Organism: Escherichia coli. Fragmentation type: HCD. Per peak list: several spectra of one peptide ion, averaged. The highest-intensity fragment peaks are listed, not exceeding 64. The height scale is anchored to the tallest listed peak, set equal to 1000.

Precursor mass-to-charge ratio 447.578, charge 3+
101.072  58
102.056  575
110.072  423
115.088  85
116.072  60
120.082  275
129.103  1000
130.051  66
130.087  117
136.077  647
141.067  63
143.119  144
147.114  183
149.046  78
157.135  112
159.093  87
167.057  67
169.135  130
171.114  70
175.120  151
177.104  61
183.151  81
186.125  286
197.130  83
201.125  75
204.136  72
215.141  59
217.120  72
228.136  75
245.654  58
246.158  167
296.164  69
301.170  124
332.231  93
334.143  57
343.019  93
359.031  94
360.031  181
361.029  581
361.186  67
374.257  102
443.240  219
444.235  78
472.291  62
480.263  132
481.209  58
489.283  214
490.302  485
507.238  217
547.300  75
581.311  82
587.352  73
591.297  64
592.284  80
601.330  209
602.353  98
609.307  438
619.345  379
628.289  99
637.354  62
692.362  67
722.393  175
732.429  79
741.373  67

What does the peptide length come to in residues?
Its length is 12 residues.

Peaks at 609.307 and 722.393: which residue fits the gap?
With a residue mass of 113.084, leucine or isoleucine (L/I) matches the gap of 113.086.

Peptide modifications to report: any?
Modifications to report: none.

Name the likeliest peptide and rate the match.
{"KFGFEIEGTGKK": "99%"}

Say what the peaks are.
y(1)+	147.114
y(3)+	332.231
y(5)+	490.302
y(5)++	245.654
y(6)+	619.345
y(7)+	732.429
b(4)+	480.263
b(5)+	609.307
b(6)+	722.393
y(1)-H2O+	129.103
y(1)-NH3+	130.087
y(5)-H2O+	472.291
y(6)-H2O+	601.330
y(6)-H2O++	301.170
b(5)-H2O+	591.297
b(5)-NH3+	592.284
a(5)+	581.311
int(GFE)	334.143
int(FGFE)	481.209
imm(E)	102.056
imm(F)	120.082